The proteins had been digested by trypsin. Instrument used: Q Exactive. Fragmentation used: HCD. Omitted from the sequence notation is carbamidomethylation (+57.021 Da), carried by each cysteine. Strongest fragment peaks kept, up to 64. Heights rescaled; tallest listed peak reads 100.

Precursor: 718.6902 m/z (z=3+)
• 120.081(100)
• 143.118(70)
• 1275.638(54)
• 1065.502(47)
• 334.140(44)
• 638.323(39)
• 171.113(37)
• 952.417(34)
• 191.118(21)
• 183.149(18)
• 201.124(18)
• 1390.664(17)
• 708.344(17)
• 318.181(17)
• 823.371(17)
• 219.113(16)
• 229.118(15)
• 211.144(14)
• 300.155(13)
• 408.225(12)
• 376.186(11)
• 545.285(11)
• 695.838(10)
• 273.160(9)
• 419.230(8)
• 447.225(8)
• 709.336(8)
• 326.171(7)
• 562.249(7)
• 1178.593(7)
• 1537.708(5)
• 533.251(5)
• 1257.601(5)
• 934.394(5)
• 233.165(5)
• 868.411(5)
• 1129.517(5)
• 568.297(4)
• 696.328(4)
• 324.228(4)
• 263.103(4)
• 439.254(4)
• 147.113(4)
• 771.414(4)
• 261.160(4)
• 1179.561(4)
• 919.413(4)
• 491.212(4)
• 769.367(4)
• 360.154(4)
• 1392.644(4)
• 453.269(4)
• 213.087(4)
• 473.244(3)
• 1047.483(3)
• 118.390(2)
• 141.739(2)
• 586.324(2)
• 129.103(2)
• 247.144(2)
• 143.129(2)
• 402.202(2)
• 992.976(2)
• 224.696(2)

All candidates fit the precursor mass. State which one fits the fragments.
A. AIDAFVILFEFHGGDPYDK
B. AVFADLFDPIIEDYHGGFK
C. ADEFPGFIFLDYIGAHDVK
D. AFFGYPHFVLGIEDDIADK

The answer is B. Ion matches (b and y): 4 for A, 16 for B, 1 for C and 2 for D.

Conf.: very strong
Marked peaks:
  120.08 imm. F
  143.12 a2
  1275.64 y11
  1065.50 y9
  334.14 FAD internal
  638.32 y11++
  171.11 b2
  952.42 y8
  191.12 FA-CO internal
  183.15 PI-CO internal
  201.12 DL-CO internal
  1390.66 y12
  708.34 y6
  318.18 b3
  823.37 y7
  219.11 FA internal
  229.12 DL internal
  211.14 PI internal
  300.16 ADL internal
  408.23 y4
  376.19 DLF internal
  545.29 y5
  695.84 y12++
  447.23 FADL internal
  326.17 DPI internal
  1178.59 y10
  533.25 y9++
  233.17 LF-CO internal
  568.30 PIIED internal
  324.23 PII internal
  263.10 FD internal
  439.25 DPII internal
  147.11 y1
  261.16 LF internal
  491.21 DLFD internal
  769.37 y13++
  360.15 FDP internal
  453.27 PIIE internal
  213.09 DP internal
  1047.48 y9-H2O
  129.10 y1-H2O
  247.14 VF internal